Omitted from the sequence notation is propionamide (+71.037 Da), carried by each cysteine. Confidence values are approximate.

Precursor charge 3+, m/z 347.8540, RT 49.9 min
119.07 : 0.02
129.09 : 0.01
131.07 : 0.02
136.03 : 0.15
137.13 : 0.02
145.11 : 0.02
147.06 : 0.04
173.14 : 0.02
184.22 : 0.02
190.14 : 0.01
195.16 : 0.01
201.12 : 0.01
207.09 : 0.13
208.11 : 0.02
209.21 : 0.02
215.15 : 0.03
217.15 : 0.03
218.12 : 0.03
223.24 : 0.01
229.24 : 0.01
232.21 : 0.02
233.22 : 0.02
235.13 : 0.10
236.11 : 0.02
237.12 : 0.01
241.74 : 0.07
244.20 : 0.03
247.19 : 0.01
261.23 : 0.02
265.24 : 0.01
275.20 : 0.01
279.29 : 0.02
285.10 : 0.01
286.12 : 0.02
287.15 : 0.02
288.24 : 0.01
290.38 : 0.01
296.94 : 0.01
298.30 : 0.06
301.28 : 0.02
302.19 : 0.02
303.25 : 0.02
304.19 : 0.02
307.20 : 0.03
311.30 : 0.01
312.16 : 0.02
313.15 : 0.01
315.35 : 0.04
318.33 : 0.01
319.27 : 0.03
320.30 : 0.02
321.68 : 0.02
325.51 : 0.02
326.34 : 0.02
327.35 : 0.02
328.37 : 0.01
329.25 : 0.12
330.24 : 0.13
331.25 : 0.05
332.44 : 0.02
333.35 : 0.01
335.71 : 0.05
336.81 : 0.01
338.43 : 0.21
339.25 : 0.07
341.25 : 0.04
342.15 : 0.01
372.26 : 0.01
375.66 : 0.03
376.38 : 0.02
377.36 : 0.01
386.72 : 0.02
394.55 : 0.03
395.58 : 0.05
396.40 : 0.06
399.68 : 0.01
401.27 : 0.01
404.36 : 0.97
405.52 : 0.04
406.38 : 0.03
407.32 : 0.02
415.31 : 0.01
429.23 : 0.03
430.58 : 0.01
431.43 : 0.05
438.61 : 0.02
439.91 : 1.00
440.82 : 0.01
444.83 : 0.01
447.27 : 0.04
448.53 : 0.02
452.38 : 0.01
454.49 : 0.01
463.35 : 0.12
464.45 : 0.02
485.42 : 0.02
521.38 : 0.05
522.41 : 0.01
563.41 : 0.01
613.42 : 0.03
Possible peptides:
- YAGHQIQPK [firm]
PTMs: none; Mass error: -0.2 ppm; Share of listed intensity explained: 50%; Bonds covered: 6 of 8; Protein's organism: Clostridioides difficile; Residues whose order the peaks leave open: G3-H4, I6-Q7
Fragment ions: 136.03 (immonium Y), 147.06 (y1), 207.09 (a2), 235.13 (b2), 244.20 (y2), 404.36 (y7^2), 429.23 (b4), 439.91 (y8^2), 485.42 (y4), 613.42 (y5)

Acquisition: Species: Clostridioides difficile 630. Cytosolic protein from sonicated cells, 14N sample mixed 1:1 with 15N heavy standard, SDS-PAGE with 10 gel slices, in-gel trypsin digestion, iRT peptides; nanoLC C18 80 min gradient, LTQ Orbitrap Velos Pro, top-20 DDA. The sample: strain: 630Δerm; material: cells; extract: cytosolic protein fraction; medium: brain heart infusion (BHI) complex medium; time: late exponential phase; internal standard: 15N-labelled cells grown on 15N-CDCM. The protease used was trypsin. Spectra were recorded on LTQ Orbitrap Velos using CID fragmentation. Fragment tolerance: 0.5 m/z.